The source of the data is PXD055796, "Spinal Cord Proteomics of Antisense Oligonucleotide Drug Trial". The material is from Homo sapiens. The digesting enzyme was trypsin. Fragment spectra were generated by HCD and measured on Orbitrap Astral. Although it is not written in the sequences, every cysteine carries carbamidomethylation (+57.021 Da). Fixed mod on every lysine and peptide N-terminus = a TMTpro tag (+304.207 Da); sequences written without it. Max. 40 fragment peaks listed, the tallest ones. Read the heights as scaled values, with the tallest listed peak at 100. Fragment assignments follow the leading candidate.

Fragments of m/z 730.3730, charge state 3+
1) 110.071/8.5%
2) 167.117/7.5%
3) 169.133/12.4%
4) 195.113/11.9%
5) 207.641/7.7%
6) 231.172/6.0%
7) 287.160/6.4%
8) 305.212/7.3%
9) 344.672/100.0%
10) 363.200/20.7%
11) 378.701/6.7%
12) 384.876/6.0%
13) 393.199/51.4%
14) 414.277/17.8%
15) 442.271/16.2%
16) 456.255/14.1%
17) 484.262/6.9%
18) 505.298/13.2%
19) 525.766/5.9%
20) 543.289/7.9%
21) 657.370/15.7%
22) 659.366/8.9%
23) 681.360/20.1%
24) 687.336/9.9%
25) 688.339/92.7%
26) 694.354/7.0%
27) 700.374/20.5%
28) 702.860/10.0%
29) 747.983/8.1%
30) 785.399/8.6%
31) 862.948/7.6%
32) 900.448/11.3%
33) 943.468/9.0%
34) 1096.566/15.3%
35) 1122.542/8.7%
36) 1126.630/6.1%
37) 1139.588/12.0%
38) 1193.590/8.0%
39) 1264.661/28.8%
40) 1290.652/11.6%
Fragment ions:
y4: 456.255
y5 +S: 543.289
y6 +R(cit): 700.374
y8 +QD: 943.468
y10 +PV: 1139.588
y13(2+) +PPA: 702.860
b1 +H: 442.271
b2(2+) +M: 287.160
b3 +D: 688.339
b3(2+): 344.672
b4 +P: 785.399
b4(2+): 393.199
b7(2+) +PPA: 525.766
y10-NH3: 1122.542
y11-NH3: 1193.590
y12-NH3: 1290.652
y13-NH3(2+): 694.354
a1: 414.277
internal PP-CO: 167.117
internal PP: 195.113
internal PPPA: 363.200
H immonium: 110.071
intact tag: 305.212
Possible sequences:
1. HMDPPPAPVQDR(cit)SPSPR (confidence 90%)
Modifications: citrullination on R12; Precursor error: -2.2 ppm; Share of listed intensity explained: 71%; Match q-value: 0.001; Protein match: Microtubule-associated protein 1B (MAP1B, P46821); Order taken from the database: P5-A7, P8-V9, Q10-D11, P14-R17